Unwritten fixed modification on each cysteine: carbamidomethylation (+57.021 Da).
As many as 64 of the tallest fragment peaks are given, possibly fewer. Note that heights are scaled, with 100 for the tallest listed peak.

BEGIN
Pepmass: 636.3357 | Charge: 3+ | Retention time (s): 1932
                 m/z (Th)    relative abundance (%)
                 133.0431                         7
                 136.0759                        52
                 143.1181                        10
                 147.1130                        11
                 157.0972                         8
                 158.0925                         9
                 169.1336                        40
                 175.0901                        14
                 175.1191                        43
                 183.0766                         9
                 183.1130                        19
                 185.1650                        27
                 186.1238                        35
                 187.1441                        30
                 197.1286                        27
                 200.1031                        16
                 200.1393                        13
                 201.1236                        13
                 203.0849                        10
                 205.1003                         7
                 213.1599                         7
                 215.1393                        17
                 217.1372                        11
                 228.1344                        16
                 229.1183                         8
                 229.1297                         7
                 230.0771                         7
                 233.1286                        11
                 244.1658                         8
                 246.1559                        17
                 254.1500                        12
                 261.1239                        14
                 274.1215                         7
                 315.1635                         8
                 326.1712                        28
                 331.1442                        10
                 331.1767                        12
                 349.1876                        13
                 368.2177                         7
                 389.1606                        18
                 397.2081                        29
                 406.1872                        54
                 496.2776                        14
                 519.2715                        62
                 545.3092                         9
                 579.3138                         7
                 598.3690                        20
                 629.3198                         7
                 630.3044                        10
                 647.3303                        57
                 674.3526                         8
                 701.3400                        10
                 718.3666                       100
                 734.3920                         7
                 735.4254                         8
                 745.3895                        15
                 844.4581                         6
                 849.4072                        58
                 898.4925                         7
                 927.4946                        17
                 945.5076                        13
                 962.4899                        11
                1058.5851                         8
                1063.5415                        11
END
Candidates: {"GKYPVEAVTIMAQICAR": "confident, 99%"}
Modifications: only the fixed ones | Calculated mass: 1905.9805 Da | Mass error: +2.5 ppm | Intensity explained: 82% | Bonds covered: 14 of 16 | From protein: Pyruvate kinase (pykF, A0A289G957)
Assigned peaks: 718.3666 -> y6 | 519.2715 -> y4 | 849.4072 -> y7 | 647.3303 -> y5 | 406.1872 -> y3 | 136.0759 -> imm(Y) | 175.1191 -> y1 | 169.1336 -> internal PV-28 | 186.1238 -> b2 | 187.1441 -> internal TI-28 | 397.2081 -> internal PVEA | 326.1712 -> internal PVE | 197.1286 -> internal PV | 183.1130 -> internal VT-18 | 389.1606 -> y3-17 | 246.1559 -> y2 | 927.4946 -> b9-18 | 215.1393 -> internal TI | 200.1031 -> internal AQ | 745.3895 -> b7 | 261.1239 -> internal YP | 496.2776 -> internal PVEAV | 175.0901 -> internal MA-28 | 349.1876 -> b3 | 201.1236 -> internal VT | 945.5076 -> b9 | 331.1767 -> b3-18 | 233.1286 -> internal YP-28 | 1063.5415 -> y9 | 962.4899 -> y8 | 203.0849 -> internal MA | 331.1442 -> internal MAQ | 630.3044 -> y5-17 | 701.3400 -> y6-17 | 158.0925 -> y1-17 | 545.3092 -> b5 | 1058.5851 -> b10 | 229.1183 -> internal VE | 674.3526 -> b6 | 229.1297 -> y2-17 | 274.1215 -> internal IC | 133.0431 -> imm(C(cam)) | 844.4581 -> b8

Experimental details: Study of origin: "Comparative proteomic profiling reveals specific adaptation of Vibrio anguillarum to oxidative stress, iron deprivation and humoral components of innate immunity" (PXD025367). The sample originates from Vibrio anguillarum. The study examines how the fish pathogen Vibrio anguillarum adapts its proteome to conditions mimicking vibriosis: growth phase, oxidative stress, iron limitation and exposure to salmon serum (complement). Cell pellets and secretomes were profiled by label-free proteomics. Protein cleavage by trypsin. Fragment spectra were generated by HCD and measured on Q Exactive.